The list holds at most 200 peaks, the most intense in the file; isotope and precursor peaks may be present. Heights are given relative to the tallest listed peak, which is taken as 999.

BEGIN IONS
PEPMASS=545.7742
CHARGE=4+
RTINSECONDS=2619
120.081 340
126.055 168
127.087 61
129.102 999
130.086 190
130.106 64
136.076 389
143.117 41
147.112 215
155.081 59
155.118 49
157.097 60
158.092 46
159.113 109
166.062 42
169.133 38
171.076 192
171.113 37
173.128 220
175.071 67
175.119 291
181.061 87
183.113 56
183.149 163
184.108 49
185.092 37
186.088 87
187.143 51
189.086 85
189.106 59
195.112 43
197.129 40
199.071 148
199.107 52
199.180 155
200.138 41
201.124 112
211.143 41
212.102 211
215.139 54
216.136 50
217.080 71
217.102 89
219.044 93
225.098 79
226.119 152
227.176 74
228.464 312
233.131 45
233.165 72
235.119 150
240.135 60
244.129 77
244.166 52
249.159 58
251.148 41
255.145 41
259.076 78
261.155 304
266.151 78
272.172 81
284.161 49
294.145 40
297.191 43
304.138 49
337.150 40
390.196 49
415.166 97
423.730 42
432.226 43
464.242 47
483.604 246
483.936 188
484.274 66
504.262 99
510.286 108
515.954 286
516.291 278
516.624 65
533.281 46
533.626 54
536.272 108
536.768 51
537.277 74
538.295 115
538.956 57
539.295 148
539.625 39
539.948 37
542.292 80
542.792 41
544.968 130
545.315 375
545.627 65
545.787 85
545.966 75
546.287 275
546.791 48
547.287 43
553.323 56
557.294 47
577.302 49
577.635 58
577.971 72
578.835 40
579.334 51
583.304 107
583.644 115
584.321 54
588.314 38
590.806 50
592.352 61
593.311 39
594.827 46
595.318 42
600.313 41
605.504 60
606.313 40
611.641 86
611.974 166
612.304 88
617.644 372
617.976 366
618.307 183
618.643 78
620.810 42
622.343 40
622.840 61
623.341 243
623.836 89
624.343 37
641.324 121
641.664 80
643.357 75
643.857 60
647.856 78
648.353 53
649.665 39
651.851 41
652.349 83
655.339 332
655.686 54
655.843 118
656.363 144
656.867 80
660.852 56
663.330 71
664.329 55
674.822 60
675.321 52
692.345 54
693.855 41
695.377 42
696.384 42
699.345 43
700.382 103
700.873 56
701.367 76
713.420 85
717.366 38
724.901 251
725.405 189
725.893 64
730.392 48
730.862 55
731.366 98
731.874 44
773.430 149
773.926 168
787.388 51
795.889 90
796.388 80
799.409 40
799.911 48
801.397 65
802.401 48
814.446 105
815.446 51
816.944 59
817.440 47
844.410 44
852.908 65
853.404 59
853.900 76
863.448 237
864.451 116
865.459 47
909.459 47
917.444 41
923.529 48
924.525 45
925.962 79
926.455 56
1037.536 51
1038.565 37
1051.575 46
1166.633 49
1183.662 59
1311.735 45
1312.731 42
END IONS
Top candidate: ESLCDSPHQNLSRPLLENK
How sure: 99%
PTMs: none
Elemental formula: C91H150N28O32S
Theoretical neutral mass: 2179.0692 Da
Share of listed intensity explained: 32%
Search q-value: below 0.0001
Species: Homo sapiens
Observed mass: 2179.068 Da
Order taken from the database: E1-S2, Q9-R13, P14-L16
Annotated peaks:
129.102 y1-18
130.086 y1-17
130.106 y1-18 13C
147.112 y1
189.086 a2
199.071 b2-18
217.080 b2
244.129 y2-17
261.155 y2
390.196 y3
415.166 b4-18
483.604 y12^3+
483.936 y12^3+ 13C
484.274 y12^3+ 13C2
515.954 y13^3+
516.291 y13^3+ 13C
516.624 y13^3+ 13C2
583.304 y15^3+
583.644 y15^3+ 13C
617.644 y16^3+
617.976 y16^3+ 13C
618.307 y16^3+ 13C2
618.643 y16^3+ 13C3
647.856 y11-17^2+
648.353 y11-17^2+ 13C
655.339 y17^3+
713.420 y6
724.901 y12^2+
725.405 y12^2+ 13C
773.430 y13^2+
773.926 y13^2+ 13C
816.944 y14^2+
817.440 y14^2+ 13C
917.444 y16-17^2+
925.962 y16^2+
1311.735 y11
1312.731 y11 13C

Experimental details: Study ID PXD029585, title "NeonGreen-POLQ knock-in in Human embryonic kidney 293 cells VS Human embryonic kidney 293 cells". Biological source: Homo sapiens. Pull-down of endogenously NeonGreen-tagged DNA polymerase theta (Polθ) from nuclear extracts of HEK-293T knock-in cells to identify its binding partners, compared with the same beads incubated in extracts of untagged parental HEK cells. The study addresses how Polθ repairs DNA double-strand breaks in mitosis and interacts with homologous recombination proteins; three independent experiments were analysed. Digestion of the proteins employed trypsin. Peptides were fragmented with HCD and the spectra were recorded on Orbitrap Exploris 480.